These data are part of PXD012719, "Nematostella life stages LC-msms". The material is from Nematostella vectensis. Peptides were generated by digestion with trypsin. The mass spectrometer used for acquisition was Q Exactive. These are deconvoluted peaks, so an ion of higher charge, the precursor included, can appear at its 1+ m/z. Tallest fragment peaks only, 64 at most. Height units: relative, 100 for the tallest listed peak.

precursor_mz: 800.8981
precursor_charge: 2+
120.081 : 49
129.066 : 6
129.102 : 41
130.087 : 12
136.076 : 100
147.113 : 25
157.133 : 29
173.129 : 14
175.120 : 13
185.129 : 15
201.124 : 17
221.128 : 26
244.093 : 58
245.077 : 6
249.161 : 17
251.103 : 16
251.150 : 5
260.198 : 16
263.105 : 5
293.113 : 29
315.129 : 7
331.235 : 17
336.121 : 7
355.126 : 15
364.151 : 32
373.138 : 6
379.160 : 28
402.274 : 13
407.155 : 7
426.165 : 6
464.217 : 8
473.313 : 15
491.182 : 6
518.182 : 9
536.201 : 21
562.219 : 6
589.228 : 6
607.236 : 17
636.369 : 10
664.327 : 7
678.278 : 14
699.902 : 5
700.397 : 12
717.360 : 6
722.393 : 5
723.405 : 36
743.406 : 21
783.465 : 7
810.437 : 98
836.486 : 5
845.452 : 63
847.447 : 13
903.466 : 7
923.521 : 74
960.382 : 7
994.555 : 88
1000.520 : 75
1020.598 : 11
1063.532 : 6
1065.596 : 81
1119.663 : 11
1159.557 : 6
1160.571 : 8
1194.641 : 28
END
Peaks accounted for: y1+ +K at 147.113; y2+ +L at 260.198; y3+ +A at 331.235; y4+ +A at 402.274; y5+ +A at 473.313; y6+ +Y at 636.369; y7+ +S at 723.405; y8+ +S at 810.437; y9+ +L at 923.521; y10+ +A at 994.555; y11+ +A at 1065.596; y12+ +E at 1194.641; b2+ +AG at 129.066; b3+ +D at 244.093; b4+ +Y at 407.155; b5+ +E at 536.201; b6+ +A at 607.236; b7+ +A at 678.278; y1-H2O+ at 129.102; y1-NH3+ at 130.087; b5-H2O+ at 518.182; b6-H2O+ at 589.228; a4+ at 379.160; internal AL-CO at 157.133; internal LS-CO at 173.129; internal AL at 185.129; internal LS at 201.124; internal SY at 251.103; internal YE at 293.113; internal GDY at 336.121; internal YEA at 364.151; Y immonium at 136.076
Best candidate: AGDYEAALSSYAAALK (confidence 99%)
Modifications: none
Molecular formula: C71H109N17O25
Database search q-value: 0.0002
Protein's organism: Nematostella vectensis
Measured neutral mass: 1599.782 Da